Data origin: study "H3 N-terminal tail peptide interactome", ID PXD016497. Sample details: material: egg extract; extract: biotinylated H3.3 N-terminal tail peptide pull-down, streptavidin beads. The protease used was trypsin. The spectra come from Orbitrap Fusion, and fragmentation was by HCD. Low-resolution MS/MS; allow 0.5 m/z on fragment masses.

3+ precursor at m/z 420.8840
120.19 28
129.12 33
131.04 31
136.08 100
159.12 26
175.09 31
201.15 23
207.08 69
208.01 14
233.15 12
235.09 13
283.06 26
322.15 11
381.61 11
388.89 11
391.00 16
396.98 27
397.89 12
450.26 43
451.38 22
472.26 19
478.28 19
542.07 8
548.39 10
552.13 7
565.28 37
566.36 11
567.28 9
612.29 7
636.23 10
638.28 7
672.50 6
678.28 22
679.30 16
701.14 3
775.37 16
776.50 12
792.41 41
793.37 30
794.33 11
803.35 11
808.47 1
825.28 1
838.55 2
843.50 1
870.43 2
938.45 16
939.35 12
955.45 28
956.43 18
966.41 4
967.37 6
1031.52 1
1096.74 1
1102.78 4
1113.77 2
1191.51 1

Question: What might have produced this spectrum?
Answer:
1. ASFYNLDKFR: 99%

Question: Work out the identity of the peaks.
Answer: immonium Y 136.08; y3 450.26; y6 792.41; y4 565.28; a2 131.04; y1 175.09; immonium F 120.19; y7 955.45; y6++ 396.98; b2 159.12; b5-H2O++ or y4++ 283.06; y5 or b6-H2O 678.28; y7++ 478.28; y7 M+1 956.43; y6-NH3 775.37; y7-NH3 938.45; b4++ 235.09; y4 M+1 566.36; y2 322.15; y8++ 552.13

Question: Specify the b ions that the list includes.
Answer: b2 and b4.